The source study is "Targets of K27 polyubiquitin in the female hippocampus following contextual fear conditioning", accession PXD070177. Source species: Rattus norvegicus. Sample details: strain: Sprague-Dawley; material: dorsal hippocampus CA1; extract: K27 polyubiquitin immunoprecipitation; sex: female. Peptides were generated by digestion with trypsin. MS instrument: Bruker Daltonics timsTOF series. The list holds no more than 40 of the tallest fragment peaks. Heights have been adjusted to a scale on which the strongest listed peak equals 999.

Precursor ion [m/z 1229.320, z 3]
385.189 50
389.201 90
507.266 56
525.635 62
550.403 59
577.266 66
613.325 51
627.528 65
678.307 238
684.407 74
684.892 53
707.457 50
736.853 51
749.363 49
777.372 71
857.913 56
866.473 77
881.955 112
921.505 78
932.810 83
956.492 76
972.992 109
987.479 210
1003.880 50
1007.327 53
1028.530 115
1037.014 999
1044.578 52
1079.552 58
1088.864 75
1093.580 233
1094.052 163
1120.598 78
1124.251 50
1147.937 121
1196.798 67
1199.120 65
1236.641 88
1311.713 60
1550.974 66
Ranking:
* YFSFPGELLMRMLQM[+15.9949]LVLPLIISSLVTGMAALD: 50%
* YFSFPGELLM[+15.9949]RMLQMLVLPLIISSLVTGMAALD: 20%
* YFSFPGELLMRM[+15.9949]LQMLVLPLIISSLVTGMAALD: 15%
* something else: 15%
Too few site-determining ions to place the modification firmly.
Source protein: Excitatory amino acid transporter 1 (Slc1a3, P24942)
Residues: 80-112
Protein's organism: Rattus norvegicus
Neutral mass: 3684.938 Da
Identified fragments under the best match: y4 = 389.201, y6 = 577.266, y7 = 678.307, y8 = 777.372, b12++ = 736.853, b16++ = 987.479, b17++ = 1037.014, b18++ = 1093.580, b22++ = 1311.713